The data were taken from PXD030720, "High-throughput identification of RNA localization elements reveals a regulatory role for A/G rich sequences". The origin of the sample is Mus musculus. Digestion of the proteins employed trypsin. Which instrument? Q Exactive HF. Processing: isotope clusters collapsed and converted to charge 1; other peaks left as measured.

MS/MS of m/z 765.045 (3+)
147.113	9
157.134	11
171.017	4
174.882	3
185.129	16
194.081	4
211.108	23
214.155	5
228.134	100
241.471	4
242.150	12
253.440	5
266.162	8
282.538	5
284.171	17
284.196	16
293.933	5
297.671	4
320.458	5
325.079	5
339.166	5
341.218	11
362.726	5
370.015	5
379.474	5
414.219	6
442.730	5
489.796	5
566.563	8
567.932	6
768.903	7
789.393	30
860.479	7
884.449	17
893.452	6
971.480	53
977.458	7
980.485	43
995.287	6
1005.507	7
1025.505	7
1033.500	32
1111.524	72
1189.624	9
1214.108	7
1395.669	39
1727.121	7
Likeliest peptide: VQLGGSDQLGNIMSGYEFIHK
Confidence: 0.90
Elemental formula: C101H157N27O32S; Calculated mass: 2292.1209 Da; Explained intensity: 55%; From protein: Tyrosine--tRNA ligase, mitochondrial (Yars2, Q8BYL4); Residues: 235-255; Organism: Mus musculus; Observed mass: 2292.113 Da; Order not fixed by the main ion series: V1-Q2, G4-L9, G10-I12, G15-I19
Fragment matches:
ion	m/z
y1	147.113
b2-NH3	211.108
int(QL-CO)	214.155
b2	228.134
int(QL)	242.150
y2-H2O	266.162
y2	284.171
b3	341.218
y7	893.452
y8	980.485
y19^2	1033.500
y9	1111.524
y12	1395.669